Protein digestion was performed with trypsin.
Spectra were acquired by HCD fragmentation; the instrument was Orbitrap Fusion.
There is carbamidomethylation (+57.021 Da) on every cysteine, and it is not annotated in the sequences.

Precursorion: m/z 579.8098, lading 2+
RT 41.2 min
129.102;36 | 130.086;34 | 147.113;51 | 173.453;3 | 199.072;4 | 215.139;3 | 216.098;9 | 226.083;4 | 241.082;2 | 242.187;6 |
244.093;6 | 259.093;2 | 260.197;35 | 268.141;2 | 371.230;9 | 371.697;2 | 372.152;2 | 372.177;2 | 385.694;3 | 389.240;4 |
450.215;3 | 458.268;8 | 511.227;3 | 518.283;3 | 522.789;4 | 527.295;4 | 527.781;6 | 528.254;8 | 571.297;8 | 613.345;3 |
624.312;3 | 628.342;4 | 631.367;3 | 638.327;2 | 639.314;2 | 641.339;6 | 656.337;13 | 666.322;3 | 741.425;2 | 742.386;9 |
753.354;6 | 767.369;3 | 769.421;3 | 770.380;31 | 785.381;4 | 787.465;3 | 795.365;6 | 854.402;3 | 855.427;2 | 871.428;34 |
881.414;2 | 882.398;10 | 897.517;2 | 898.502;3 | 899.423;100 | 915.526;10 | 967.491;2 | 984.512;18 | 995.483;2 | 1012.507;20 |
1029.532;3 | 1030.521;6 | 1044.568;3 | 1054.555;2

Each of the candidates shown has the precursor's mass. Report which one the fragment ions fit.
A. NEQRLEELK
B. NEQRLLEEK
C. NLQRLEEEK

NEQRLEELK, option A. The number of matched b and y ions is 19 for A, 13 for B and 4 for C.

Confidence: 99%
Peak annotations:
ion	m/z
y1	147.113
y2	260.197
y3	389.240
y4	518.283
y5	631.367
y6	787.465
y7	915.526
y7 2+	458.268
y8	1044.568
y8 2+	522.789
b2	244.093
b3	372.152
b4	528.254
b5	641.339
b6	770.380
b6 2+	385.694
b7	899.423
b7 2+	450.215
b8	1012.507
y1-H2O	129.102
y1-NH3	130.086
y2-H2O	242.187
y3-H2O	371.230
y7-H2O	897.517
y7-NH3	898.502
b2-H2O	226.083
b4-NH3	511.227
b5-NH3	624.312
b6-NH3	753.354
b7-H2O	881.414
b7-NH3	882.398
b8-NH3	995.483
a2	216.098
a5	613.345
a6	742.386
a7	871.428
a8	984.512
p-NH3 2+	571.297
EE-H2O internal	241.082
EE internal	259.093
LEE internal	372.177
EQRL internal	527.295